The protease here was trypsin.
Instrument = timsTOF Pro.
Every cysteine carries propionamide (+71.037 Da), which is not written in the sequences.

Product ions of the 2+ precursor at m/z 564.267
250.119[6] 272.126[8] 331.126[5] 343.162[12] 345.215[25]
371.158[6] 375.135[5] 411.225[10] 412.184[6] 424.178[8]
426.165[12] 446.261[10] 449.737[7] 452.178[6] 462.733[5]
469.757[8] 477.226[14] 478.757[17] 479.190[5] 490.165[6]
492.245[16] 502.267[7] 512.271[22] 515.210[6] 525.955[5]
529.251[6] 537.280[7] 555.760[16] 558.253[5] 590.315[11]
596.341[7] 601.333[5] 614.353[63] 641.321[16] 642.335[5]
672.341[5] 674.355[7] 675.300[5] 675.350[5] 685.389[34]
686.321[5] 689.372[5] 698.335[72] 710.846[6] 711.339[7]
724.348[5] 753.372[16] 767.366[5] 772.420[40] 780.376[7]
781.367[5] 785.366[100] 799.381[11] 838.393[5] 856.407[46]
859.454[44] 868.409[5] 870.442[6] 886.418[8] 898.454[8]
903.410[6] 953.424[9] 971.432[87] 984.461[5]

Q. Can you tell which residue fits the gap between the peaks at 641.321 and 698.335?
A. The gap is 57.014, which matches glycine (G), residue mass 57.021.

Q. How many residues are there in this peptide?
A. The peptide is 11 residues long.

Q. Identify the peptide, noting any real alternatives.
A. GVDASGETTYK
Posterior probability: 99%
Also possible: none close

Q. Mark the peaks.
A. 411.225 y(3)+; 512.271 y(4)+; 641.321 y(5)+; 698.335 y(6)+; 785.366 y(7)+; 856.407 y(8)+; 971.432 y(9)+; 272.126 b(3)+; 343.162 b(4)+; 767.366 y(7)-H2O+; 838.393 y(8)-H2O+; 953.424 y(9)-H2O+; 412.184 b(5)-H2O+; 555.760 parent-NH3++; 331.126 DASG internal

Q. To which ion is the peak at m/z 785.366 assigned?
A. The signal at m/z 785.366 corresponds to y(7)+, namely the last 7 residues (SGETTYK), charge 1+.

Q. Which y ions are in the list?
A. y3, y4, y5, y6, y7, y8 and y9.

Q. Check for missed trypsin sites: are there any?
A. No site was missed.